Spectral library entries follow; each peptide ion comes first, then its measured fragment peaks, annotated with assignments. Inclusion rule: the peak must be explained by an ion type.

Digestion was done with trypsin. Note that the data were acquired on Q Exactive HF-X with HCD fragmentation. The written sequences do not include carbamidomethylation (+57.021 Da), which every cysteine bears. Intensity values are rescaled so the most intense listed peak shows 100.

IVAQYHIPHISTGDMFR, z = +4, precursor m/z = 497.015
101.073 14 immonium Q
110.073 28 immonium H
143.120 17 internal-VA-CO
171.115 11 internal-VA
175.121 15 y1
185.167 92 a2
200.106 29 internal-AQ
207.127 9 internal-PH-CO
213.163 22 b2
223.158 20 internal-HI-CO
235.122 20 internal-PH
251.153 18 internal-HI
299.176 8 internal-VAQ
301.134 29 internal-YH
414.218 26 internal-YHI
429.195 10 internal-QYH
453.233 26 y3
500.233 11 internal-AQYH
532.260 13 y9^2
580.787 24 y10^2
591.631 26 y15^3
624.656 18 y16^3
625.286 23 y5
712.386 11 b6
726.334 30 y6
787.392 12 y13^2
813.367 100 y7
926.453 29 y8
1160.567 49 y10
Estimated probability: 99%

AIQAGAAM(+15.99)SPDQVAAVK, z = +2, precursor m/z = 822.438
101.073 62 immonium Q
147.115 30 y1
157.136 52 a2
185.131 40 b2
200.106 35 internal-QA
246.185 19 y2
271.144 15 internal-AGAA
313.191 100 b3
317.223 24 y3
328.167 18 internal-QAGA
384.230 37 b4
388.261 36 y4
441.252 16 b5
512.289 25 b6
583.328 16 b7
615.394 15 y6
721.369 26 y15-H2O^2
730.371 21 y15^2
827.474 55 y8
914.508 65 y9
997.545 15 y10-CH4SO
1061.542 37 y10
1132.582 51 y11
1196.640 16 y13-CH4SO
1203.620 23 y12
1260.641 57 y13
1331.680 36 y14
Estimated probability: 99%